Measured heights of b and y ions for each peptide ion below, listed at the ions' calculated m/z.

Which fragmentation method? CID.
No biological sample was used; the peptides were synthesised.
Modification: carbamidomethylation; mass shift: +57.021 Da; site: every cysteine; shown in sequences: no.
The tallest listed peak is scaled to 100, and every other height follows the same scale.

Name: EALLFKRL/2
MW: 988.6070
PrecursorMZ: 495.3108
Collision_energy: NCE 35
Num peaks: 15
201.087 18 b2
282.187 4 y4^2
288.203 15 y2
314.171 21 b3
338.729 14 y5^2
395.271 58 y6^2
416.298 41 y3
427.255 5 b4
429.763 85 b7^2
430.789 42 y7^2
563.366 100 y4
574.324 3 b5
676.450 56 y5
789.535 13 y6
858.520 4 b7

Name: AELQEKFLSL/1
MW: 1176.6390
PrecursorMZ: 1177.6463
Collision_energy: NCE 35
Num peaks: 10
442.230 3 b4
571.272 17 b5
607.381 11 y5
699.367 12 b6
736.424 6 y6
846.436 70 b7
864.483 3 y7
959.520 100 b8
977.567 12 y8
1046.552 48 b9

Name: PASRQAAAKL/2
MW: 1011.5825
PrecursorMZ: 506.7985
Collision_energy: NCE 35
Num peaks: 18
169.097 3 b2
260.197 11 y2
306.167 1 b6^2
331.234 4 y3
341.685 5 b7^2
377.204 6 b8^2
402.271 3 y4
412.230 3 b4
422.754 3 y8^2
441.251 100 b9^2
458.272 6 y9^2
473.308 2 y5
540.289 2 b5
601.367 1 y6
611.326 7 b6
682.363 27 b7
753.400 71 b8
844.500 2 y8